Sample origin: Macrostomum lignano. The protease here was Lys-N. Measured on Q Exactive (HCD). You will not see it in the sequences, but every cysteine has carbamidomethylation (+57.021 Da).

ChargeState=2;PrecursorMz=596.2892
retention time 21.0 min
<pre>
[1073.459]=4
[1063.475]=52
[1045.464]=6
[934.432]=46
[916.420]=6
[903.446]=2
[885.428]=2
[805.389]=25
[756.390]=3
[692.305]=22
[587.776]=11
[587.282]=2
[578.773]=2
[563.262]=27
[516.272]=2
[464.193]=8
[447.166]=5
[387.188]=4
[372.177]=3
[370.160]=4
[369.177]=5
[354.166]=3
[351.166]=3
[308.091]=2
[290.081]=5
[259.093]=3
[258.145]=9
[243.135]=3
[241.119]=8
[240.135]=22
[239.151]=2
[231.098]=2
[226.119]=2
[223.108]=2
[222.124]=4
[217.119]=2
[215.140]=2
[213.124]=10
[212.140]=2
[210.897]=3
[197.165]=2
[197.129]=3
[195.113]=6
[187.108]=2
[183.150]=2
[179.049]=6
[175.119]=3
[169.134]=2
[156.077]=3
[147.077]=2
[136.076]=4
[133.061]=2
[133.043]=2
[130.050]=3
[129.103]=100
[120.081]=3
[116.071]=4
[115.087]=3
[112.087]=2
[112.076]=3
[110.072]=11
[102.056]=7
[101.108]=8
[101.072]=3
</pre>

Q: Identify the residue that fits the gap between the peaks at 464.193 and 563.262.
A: Subtraction gives 99.069, which matches the residue mass of valine (V) (99.068).

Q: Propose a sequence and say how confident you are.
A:
1. KEELEVREC - almost certain

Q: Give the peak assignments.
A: {"y1 +C": 179.049, "y2 +E": 308.091, "y3 +R": 464.193, "y4 +V": 563.262, "y5 +E": 692.305, "y6 +L": 805.389, "y7 +E": 934.432, "y8 +E": 1063.475, "b2 +KE": 258.145, "b3 +E": 387.188, "y2-H2O": 290.081, "y3-NH3": 447.166, "y7-H2O": 916.420, "y8-H2O": 1045.464, "b2-H2O": 240.135, "b2-NH3": 241.119, "b3-H2O": 369.177, "b3-NH3": 370.160, "a1": 101.108, "parent-H2O++": 587.282, "parent-NH3++": 587.776, "internal-EL-CO": 215.140, "internal-EE-CO": 231.098, "internal-EL": 243.135, "internal-EE": 259.093, "internal-EEL-H2O": 354.166, "internal-EEL": 372.177, "E immonium": 102.056, "R-NH3 immonium": 112.087, "C(cam) immonium": 133.043}

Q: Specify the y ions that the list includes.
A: y1, y2, y3, y4, y5, y6, y7 and y8.